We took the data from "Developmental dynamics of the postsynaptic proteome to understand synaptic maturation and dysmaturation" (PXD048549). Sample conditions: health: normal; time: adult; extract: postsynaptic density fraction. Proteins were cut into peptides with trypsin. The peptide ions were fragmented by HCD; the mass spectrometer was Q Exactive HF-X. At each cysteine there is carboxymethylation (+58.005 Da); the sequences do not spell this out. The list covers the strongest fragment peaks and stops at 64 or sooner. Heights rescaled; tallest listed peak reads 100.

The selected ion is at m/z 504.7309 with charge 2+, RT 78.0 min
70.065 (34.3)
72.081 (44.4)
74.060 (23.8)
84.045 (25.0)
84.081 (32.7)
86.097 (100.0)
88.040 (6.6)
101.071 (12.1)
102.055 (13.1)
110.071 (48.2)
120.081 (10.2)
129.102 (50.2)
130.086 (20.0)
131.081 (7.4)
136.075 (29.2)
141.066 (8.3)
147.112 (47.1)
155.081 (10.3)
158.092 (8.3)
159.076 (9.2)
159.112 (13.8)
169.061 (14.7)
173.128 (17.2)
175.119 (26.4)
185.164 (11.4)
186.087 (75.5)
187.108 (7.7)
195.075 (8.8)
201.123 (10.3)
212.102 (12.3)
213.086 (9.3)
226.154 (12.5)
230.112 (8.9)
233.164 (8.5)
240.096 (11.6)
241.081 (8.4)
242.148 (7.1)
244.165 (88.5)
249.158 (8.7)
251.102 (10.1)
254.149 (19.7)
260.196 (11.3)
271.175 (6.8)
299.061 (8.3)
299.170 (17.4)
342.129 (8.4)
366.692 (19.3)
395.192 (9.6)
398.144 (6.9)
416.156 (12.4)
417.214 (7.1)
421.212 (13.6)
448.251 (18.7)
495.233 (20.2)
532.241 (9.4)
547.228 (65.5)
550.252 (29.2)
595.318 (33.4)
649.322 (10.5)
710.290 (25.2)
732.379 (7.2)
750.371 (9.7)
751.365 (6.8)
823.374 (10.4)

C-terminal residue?
R = arginine.

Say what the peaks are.
175.119 y1 +R
547.228 y4 +PNC
710.290 y5 +Y
823.374 y6 +I
186.087 b2 +AN
299.170 b3 +I
169.061 b2-NH3
158.092 a2
271.175 a3
70.065 immonium P
86.097 immonium L/I
136.075 immonium Y

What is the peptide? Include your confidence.
ANIYPNCR
Confidence: fairly confident, 95%

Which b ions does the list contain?
b2 and b3.

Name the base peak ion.
Peak at m/z 86.097, assigned immonium L/I: the immonium ion of leucine or isoleucine.

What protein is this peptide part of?
NADH dehydrogenase [ubiquinone] 1 beta subcomplex subunit 4 (NDUFB4, A0A8I3W2K9, Callithrix jacchus), residues 104 to 111.

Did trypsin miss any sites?
Count: 0.